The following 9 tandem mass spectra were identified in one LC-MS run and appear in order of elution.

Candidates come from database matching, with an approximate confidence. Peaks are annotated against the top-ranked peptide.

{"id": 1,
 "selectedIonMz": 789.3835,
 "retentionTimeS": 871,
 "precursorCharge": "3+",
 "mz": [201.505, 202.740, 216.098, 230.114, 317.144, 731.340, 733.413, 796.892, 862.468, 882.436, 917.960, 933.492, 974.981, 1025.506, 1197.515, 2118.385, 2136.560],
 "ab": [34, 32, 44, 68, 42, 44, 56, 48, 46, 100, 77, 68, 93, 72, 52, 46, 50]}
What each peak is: 733.413 = y8; 862.468 = y9 +E; 933.492 = y10 +A; 882.436 = y18^2; 917.960 = y19^2 +A; 974.981 = y20^2 +N; 1025.506 = y21^2 +T; 230.114 = b3 +TGA; 317.144 = b4 +S; 216.098 = int TN
Likeliest peptide: TGASTNAATNKGQC(cam)AAEGATKGATK (0.90)
Share of listed intensity explained: 69% | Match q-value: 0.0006

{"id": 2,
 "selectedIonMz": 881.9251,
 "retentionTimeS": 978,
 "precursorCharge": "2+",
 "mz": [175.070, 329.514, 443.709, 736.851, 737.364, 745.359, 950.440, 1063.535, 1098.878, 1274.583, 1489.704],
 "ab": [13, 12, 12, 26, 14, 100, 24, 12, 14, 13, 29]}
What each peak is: 950.440 = y8; 1063.535 = y9 +I; 1489.704 = y13; 745.359 = y13^2; 175.070 = b2 +SS; 1274.583 = y11-NH3; 736.851 = y13-NH3^2
Likeliest peptide: SSVPTNNIDKNEDTTK (0.90)
Share of listed intensity explained: 81% | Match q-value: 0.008

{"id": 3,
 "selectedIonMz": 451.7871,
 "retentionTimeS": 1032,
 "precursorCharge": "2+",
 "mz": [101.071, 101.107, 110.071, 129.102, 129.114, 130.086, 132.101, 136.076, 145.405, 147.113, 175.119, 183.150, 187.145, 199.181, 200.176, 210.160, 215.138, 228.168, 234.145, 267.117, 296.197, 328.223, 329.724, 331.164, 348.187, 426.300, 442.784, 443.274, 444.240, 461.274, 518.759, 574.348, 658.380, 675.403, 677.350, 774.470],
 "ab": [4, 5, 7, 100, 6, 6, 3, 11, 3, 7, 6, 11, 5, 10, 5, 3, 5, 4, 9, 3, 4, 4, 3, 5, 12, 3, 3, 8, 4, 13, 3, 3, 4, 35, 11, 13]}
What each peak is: 147.113 = y1 +K; 234.145 = y2 +S; 348.187 = y3 +N; 461.274 = y4 +I; 574.348 = y5 +I; 675.403 = y6 +T; 774.470 = y7 +V; 228.168 = b2 +KV; 129.102 = y1-H2O; 130.086 = y1-NH3; 331.164 = y3-NH3; 444.240 = y4-NH3; 658.380 = y6-NH3; 210.160 = b2-H2O; 101.107 = a1; 200.176 = a2; 442.784 = p-H2O^2; 443.274 = p-NH3^2; 187.145 = int TI-CO; 215.138 = int TI; 328.223 = int TII
Likeliest peptide: KVTIINSK (0.99)
Share of listed intensity explained: 75% | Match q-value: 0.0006

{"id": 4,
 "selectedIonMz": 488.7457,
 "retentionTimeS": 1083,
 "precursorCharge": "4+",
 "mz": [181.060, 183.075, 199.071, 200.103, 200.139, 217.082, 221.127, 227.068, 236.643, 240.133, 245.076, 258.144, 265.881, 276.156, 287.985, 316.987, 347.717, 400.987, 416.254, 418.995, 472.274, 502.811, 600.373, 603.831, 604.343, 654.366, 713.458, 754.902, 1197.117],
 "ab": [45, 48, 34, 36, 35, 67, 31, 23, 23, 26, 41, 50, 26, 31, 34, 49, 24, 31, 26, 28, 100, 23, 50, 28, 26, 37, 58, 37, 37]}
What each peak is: 276.156 = y2 +EK; 472.274 = y4 +PV; 236.643 = y4^2; 600.373 = y5 +K; 713.458 = y6 +I; 502.811 = y8^2 +KY; 654.366 = y11^2 +TSD; 754.902 = y13^2 +SN; 200.103 = b2 +AQ; 258.144 = y2-H2O; 183.075 = b2-NH3; 199.071 = int ES-H2O; 217.082 = int ES; 227.068 = int DE-H2O; 245.076 = int DE
Likeliest peptide: AQDESNTSDKYIKPVEK (0.99)
Share of listed intensity explained: 60% | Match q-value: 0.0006

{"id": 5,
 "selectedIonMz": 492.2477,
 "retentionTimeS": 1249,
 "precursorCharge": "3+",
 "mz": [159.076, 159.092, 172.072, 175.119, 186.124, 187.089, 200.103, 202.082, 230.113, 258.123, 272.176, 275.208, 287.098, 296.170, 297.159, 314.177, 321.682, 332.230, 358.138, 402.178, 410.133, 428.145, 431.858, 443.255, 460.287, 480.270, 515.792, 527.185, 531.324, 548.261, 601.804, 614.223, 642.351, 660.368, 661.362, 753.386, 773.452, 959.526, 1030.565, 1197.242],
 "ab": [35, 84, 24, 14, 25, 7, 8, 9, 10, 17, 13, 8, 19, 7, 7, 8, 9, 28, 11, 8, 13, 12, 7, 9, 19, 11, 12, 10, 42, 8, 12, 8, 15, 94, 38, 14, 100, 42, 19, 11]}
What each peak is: 275.208 = y2 +KK; 332.230 = y3 +G; 460.287 = y4 +Q; 531.324 = y5 +A; 660.368 = y6 +E; 773.452 = y7 +I; 959.526 = y8 +W; 480.270 = y8^2; 1030.565 = y9 +A; 515.792 = y9^2; 601.804 = y11^2 +GD; 159.076 = b2 +AS; 443.255 = y4-NH3; 642.351 = y6-H2O; 321.682 = y6-H2O^2; 428.145 = b5-NH3; 172.072 = int NG; 186.124 = int GK; 200.103 = int AQ; 202.082 = int SN; 258.123 = int AW; 287.098 = int NGD; 358.138 = int NGDA; 159.092 = Imm-W
Likeliest peptide: ASNGDAWIEAQGKK (0.99)
Share of listed intensity explained: 78% | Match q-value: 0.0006

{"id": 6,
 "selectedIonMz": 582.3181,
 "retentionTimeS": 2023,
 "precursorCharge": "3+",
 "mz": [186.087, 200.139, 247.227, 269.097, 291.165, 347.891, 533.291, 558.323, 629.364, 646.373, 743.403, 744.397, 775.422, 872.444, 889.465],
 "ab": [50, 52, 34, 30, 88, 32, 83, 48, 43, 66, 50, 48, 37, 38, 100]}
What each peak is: 291.165 = y3 +GSK; 533.291 = y5 +IE; 646.373 = y6 +L; 775.422 = y7 +E; 889.465 = y8 +N; 558.323 = b5; 629.364 = b6 +A; 743.403 = b7 +N; 872.444 = y8-NH3; 186.087 = int AN
Likeliest peptide: NKTTIANINELIEGSK (0.99)
Share of listed intensity explained: 75% | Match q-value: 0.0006

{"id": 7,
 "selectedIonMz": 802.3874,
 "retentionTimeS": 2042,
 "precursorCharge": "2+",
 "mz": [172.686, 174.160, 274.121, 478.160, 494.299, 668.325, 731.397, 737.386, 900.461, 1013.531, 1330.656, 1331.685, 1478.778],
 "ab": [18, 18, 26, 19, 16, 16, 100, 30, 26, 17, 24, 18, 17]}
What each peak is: 494.299 = y4; 737.386 = y7 +GDA; 1013.531 = y9 +IY; 1330.656 = y12 +STE; 274.121 = b2 +IC(cam); 478.160 = int C(cam)STE
Likeliest peptide: IC(cam)STEIYGDAFLSK (0.90)
Share of listed intensity explained: 38% | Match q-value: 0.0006

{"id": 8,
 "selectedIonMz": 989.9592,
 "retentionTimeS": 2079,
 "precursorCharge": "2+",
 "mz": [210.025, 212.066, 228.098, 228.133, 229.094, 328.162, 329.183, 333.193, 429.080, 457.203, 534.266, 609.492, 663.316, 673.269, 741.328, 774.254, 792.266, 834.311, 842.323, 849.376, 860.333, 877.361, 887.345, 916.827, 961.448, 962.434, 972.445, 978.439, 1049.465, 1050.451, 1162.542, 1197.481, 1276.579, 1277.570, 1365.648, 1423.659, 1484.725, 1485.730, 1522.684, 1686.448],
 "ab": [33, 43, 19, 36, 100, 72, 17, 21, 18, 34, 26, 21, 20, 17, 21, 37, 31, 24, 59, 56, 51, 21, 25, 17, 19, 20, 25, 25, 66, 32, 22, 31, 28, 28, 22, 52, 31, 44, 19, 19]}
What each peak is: 534.266 = y4; 663.316 = y5 +E; 849.376 = y7 +GE; 1049.465 = y9 +AE; 1162.542 = y10 +I; 1276.579 = y11 +N; 1423.659 = y12 +F; 229.094 = b2 +NN; 328.162 = b3 +V; 457.203 = b4 +E; 212.066 = b2-NH3
Likeliest peptide: NNVEVFNIAEGEEC(cam)NLK (0.99)
Share of listed intensity explained: 40% | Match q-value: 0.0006

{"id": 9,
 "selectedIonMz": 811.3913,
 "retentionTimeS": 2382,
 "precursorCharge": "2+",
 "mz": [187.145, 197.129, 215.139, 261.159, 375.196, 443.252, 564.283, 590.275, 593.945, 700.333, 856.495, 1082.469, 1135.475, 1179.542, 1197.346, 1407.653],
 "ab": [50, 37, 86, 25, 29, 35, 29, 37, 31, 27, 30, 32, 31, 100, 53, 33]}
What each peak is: 261.159 = y2 +NK; 375.196 = y3 +N; 1082.469 = y9; 1179.542 = y10 +P; 590.275 = y10^2; 1407.653 = y12 +LD; 215.139 = b2 +LT; 443.252 = b4 +LD; 197.129 = b2-H2O; 187.145 = a2
Likeliest peptide: LTLDPSMMNMLNNK (0.90)
Share of listed intensity explained: 70% | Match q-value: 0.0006

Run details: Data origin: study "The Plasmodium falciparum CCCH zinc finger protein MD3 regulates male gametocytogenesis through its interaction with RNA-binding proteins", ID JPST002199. The study asks how the CCCH zinc finger protein MD3 controls male gametocyte development in Plasmodium falciparum. Proximity labelling (BioID) of MD3 in gametocytes, followed by mass spectrometry of the biotinylated proteins, was used to map its interaction network. Digestion: trypsin. Acquired with HCD fragmentation.